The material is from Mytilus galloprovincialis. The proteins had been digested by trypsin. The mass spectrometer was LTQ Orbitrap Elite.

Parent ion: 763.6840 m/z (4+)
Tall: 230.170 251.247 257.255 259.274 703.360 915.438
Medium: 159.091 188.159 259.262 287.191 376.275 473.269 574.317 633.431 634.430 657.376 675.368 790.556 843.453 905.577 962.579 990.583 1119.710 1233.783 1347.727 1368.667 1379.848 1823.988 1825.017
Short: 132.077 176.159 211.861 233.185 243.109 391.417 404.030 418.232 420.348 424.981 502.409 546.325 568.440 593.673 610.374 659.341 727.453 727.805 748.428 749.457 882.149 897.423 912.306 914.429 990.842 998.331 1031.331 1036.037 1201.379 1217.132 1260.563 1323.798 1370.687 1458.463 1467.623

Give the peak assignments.
376.28 y1
790.56 y3
905.58 y4
1119.71 y6
287.19 b1
473.27 b2
574.32 b3
703.36 b4
915.44 b6
897.42 b6-H2O
546.33 a3
675.37 a4
657.38 internal DPSK[TMT6plex]
159.09 W immonium
230.17 tag ion

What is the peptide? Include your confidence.
[TMT6plex]-GWTEPDPSK[TMT6plex]DTFLTLDGK[TMT6plex]K[TMT6plex], 99%

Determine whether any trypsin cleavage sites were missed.
Missed cleavages: 2; C-terminal to K9 and K18.

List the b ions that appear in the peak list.
b1, b2, b3, b4 and b6.